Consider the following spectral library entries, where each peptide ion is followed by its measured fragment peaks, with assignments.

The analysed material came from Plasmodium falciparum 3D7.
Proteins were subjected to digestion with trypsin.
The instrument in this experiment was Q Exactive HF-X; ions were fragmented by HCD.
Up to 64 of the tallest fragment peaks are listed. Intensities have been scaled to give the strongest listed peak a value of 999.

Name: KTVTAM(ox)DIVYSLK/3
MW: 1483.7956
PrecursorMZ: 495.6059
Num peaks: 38
120.081 736
129.103 801 y1-18
131.071 581
136.076 480 imm. Y
147.113 360 y1
173.129 808
200.140 152
201.124 319
202.083 150
218.150 141
228.134 130
292.062 200
347.230 114 y3
348.087 801
362.205 70
366.098 73
392.114 118
422.124 999
501.302 121 b5
510.291 133 y4
548.239 55
558.364 109
559.357 105
604.242 105
609.361 264 y5
618.317 111
624.301 180
638.387 131
674.382 93
732.414 88
737.451 153
763.369 173 b7
764.386 108
771.368 67
837.474 47 y7
876.461 59 b8
885.534 88
965.549 46
Reliability: 0.99

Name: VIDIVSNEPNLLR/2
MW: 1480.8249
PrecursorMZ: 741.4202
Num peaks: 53
120.081 326
129.103 572
131.071 421
136.076 516
185.165 649 a2
187.072 481
200.139 129
201.124 392 int(ID-28)
213.160 367 b2
229.118 185 int(ID)
286.141 366
299.062 298
318.178 87
328.187 999 b3
359.029 180
369.175 76
387.187 193
413.277 181 a4
415.035 99
420.224 54
427.259 38
441.270 237 b4
472.243 38
547.243 39
547.752 167
548.265 66
549.269 68
598.278 52
599.298 38
612.385 411 y5
658.299 40
663.314 50
712.322 51
713.310 52
723.409 115 b7-18
779.416 55
811.380 68
813.359 51
838.440 41 y7-17
855.472 183 y7
881.450 42
925.433 61
926.400 44
942.501 844 y8
997.436 123
1041.567 534 y9
1093.491 151
1094.502 437
1097.477 62
1154.645 83 y10
1195.536 132
1251.638 41
1269.679 425 y11
Reliability: 0.99

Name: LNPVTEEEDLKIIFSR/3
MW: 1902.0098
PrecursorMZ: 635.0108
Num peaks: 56
136.076 999
147.113 163
159.092 351
169.134 538
183.113 259
197.129 207
211.108 214 b2-17
228.135 310 b2
233.093 238
251.103 281
279.098 285
294.181 178
319.199 57
334.177 68
348.120 78
360.141 52 int(TEE)
366.130 83
391.198 45
407.269 89
409.219 178 y3
434.225 67
438.787 57 y7^2+
458.205 46
491.711 49
522.307 243 y4
549.257 89
559.305 87 y14^3+
559.636 98 y14^3+ iso1
562.256 63
570.333 93
625.343 81 y10^2+
689.861 68 y11^2+
712.315 238
740.397 554 y12^2+
763.484 155 y6
790.422 127
800.332 130
813.364 432
838.451 300 y14^2+
876.569 131 y7
903.499 112
981.425 65
990.531 266
991.550 217
992.568 62
999.444 503
1041.527 108
1087.543 39
1105.559 146
1120.643 94 y9
1154.588 36
1249.682 103 y10
1378.719 42 y11
1379.745 42
1479.778 94 y12
1480.775 117 y12 iso1
Reliability: 0.99

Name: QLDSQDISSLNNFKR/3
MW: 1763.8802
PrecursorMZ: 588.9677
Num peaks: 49
129.103 666
131.071 317
136.076 324
175.120 370 y1
185.165 362
197.129 725
201.125 402 int(IS)
214.155 337 a2
215.104 197
225.124 250 b2-17
237.124 563
244.166 227
313.116 83 int(DSQ-18)
315.167 72 int(SLN)
327.203 119
331.127 168 int(DSQ)
339.168 102 b3-18
340.151 196 b3-17
426.197 120 b4-18
427.186 150 b4-17
439.745 115 y7^2+
446.155 151 int(DSQD)
483.264 377 y8^2+
540.299 117
564.326 181 y4
597.316 194 y10^2+
652.838 156 y11-17^2+
661.342 222 y11^2+
669.282 546 b6-18
678.371 488 y5
704.866 111 y12^2+
705.350 138
714.379 96
790.425 106
791.453 231 y6
804.420 118
822.475 193
861.460 54 y7-17
878.480 381 y7
893.506 94
912.482 178
948.498 129 y8-17
951.486 90
965.521 999 y8
967.518 105
1078.605 122 y9
1079.577 149
1193.622 162 y10
1194.610 54
Reliability: 0.99

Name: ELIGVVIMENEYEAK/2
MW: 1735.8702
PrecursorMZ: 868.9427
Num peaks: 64
129.103 518 y1-18
130.066 399
136.076 390 imm. Y
143.118 825
159.092 746
171.113 546
215.140 413 a2
240.135 179
243.135 318 b2
248.161 184
272.124 174
286.141 540
316.115 144
319.199 202
354.177 172
387.152 142
395.230 125 b4-18
399.224 124
401.143 98
408.190 105
425.214 123
434.228 266
447.232 404
496.250 91
510.257 64 y4
512.310 64 b5
549.257 240
562.259 103
566.210 76
624.311 64
626.402 100
661.328 64
672.844 55
692.313 92
712.316 472
733.361 113
753.340 117 y6
784.854 112
813.365 736
861.405 272
960.421 86
969.456 74
976.431 238
981.431 95
999.444 999
1013.426 271 y8
1015.439 51
1049.531 70
1113.490 380
1126.513 300 y9
1155.542 154
1225.582 365 y10
1241.562 164
1270.559 324
1290.558 116
1312.594 187
1344.675 128
1381.675 193 y12
1383.659 148
1465.688 75
1472.731 87
1536.710 60
1537.763 49
1635.802 88
Reliability: 0.99